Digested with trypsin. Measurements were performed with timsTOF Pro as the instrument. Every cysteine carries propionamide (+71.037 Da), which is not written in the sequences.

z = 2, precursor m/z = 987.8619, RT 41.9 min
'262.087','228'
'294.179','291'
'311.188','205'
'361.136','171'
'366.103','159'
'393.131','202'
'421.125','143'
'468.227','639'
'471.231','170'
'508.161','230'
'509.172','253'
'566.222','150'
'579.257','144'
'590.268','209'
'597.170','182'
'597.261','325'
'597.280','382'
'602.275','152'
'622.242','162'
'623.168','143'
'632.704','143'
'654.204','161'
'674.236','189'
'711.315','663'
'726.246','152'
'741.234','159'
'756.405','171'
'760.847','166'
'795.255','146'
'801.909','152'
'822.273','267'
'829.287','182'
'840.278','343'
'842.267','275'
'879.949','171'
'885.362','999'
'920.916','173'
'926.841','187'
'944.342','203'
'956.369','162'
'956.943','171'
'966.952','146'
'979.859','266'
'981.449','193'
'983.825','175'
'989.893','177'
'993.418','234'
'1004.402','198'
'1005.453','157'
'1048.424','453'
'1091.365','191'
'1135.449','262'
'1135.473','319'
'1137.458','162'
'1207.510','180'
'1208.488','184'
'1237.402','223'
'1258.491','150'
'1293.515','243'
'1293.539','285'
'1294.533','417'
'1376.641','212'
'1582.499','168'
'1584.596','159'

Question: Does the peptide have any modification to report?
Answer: No, there is none to report.

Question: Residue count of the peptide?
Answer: 15 amino acid residues.

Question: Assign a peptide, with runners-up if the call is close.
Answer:
1. SCMDCSASYCNECFK (confidence 0.99)

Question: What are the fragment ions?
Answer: 885.362 y_6, 711.315 y_5, 468.227 y_3, 1048.424 y_7, 840.278 b_7, 597.261 y_4, 294.179 y_2, 822.273 b_7-H2O, 1135.449 y_8, 1293.515 y_10, 508.161 b_4, 262.087 b_2, 944.342 y_14²⁺, 393.131 b_3, 579.257 y_4-H2O, 421.125 internal CMD

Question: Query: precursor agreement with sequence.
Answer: The calculated m/z comes out at 987.8616, for an error of +0.3 ppm.

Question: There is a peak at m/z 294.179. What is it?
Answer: m/z 294.179 represents y_2, namely the last 2 residues (FK), charge 1+.

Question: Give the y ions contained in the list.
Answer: y2, y3, y4, y5, y6, y7, y8, y10 and y14.

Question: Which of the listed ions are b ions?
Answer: b2, b3, b4 and b7.